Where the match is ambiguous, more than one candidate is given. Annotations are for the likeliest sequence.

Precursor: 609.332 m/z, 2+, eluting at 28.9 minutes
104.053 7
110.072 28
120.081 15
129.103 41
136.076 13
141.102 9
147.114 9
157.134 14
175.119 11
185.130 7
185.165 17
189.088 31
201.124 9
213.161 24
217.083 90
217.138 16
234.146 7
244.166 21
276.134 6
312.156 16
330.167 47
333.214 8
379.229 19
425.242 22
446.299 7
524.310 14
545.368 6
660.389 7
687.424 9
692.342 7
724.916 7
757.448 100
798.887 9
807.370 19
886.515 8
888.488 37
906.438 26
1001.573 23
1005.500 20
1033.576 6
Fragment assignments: [(757.448, "y7"), (217.083, "b2"), (330.167, "b3"), (129.103, "y1-H2O"), (888.488, "y8"), (189.088, "a2"), (213.161, "internal-VL"), (1001.573, "y9"), (425.242, "internal-PDVL"), (379.229, "y7^2"), (185.165, "internal-VL-CO"), (312.156, "b3-H2O"), (524.310, "internal-PDVLV"), (147.114, "y1"), (333.214, "y3"), (446.299, "y4"), (104.053, "imm M"), (234.146, "y2"), (660.389, "y6"), (545.368, "y5")]
Possible identities:
1. SEIMPDVLVSK, probability 0.99
Mods: none | Share of listed intensity explained: 67% | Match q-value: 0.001 | Observed mass: 1216.649 Da

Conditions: The sample material stems from Desulfofundulus sp. TPOSR. Experimental condition: strain: TPOSR (DSM 110707); genome: GCF_011393055.1; material: cells; treatment: lactate (20 mM) as electron donor; time: mid-exponential phase. The peptides come from proteins digested with trypsin. Instrument: Orbitrap Exploris 480; fragmentation: HCD.